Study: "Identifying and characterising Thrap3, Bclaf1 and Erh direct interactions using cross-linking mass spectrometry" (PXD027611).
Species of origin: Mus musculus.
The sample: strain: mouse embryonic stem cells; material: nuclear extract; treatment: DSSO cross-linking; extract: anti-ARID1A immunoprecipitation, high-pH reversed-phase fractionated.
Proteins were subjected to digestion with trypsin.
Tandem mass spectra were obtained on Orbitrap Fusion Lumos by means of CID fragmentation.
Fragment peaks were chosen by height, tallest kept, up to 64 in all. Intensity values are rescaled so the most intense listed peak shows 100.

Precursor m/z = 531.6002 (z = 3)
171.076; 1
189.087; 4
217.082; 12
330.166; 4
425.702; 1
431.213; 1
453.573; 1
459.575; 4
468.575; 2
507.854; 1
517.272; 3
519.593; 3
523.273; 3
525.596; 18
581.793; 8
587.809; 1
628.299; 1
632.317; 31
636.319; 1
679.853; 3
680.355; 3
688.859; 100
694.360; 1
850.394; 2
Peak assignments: a2 = 189.087; b2 = 217.082; b3 = 330.166; b4 = 431.213; y12 3+ = 459.575; y9 2+ = 517.272; parent-H2O 3+ = 525.596; y10 2+ = 581.793; y11 2+ = 632.317; y12-H2O 2+ = 679.853; y12-H2O 2+ isotope = 680.355; y12 2+ = 688.859
Peptide: SELTEQLASSESRR
Conf.: very likely, 90%
Alternatives: none
Matched intensity: 91% | Species: Mus musculus | Observed mass: 1591.779 Da | Order not shown by the fragments: S1-E2, Q6-R14